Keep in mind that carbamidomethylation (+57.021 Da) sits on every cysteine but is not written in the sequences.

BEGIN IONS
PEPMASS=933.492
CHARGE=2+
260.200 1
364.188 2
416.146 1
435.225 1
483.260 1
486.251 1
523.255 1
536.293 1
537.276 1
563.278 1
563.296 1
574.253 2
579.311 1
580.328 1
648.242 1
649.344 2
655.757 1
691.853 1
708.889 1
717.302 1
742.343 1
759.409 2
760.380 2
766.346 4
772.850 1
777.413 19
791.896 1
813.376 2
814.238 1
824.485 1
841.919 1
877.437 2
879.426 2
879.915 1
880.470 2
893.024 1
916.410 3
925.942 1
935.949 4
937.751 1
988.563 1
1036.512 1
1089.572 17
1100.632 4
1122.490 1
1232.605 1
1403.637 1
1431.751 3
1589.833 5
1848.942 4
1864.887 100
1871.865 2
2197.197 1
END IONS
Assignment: YLSAQK[hydroxyisobutyryl]PLLNDSQFR
Assignment confidence: 90%
PTMs: hydroxyisobutyrylation on K6
Molecular formula: C84H132N22O26
Monoisotopic mass: 1864.9683 Da
Share of listed intensity explained: 29%
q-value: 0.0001
From protein: Carnitine O-palmitoyltransferase 2, mitochondrial (Cpt2, P52825)
Organism: Mus musculus
Order not shown by the fragments: Y1-L2, P7-L8, N10-D11, S12-R15
Peaks accounted for: b3+ 364.19, b4+ 435.23, y9-H2O++ 536.29, y4+ 537.28, b5+ 563.28, b6-H2O+ 759.41, b6-NH3+ 760.38, y6+ 766.35, b6+ 777.41, y7+ 879.43, y9+ 1089.57, b9+ 1100.63, y11+ 1431.75, y13+ 1589.83

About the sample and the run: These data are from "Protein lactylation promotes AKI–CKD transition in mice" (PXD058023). Material from Mus musculus was analysed. Sample conditions: material: kidney. Digested with trypsin. Spectra were acquired on timsTOF Pro. Processing: isotope clusters collapsed and converted to charge 1; other peaks left as measured.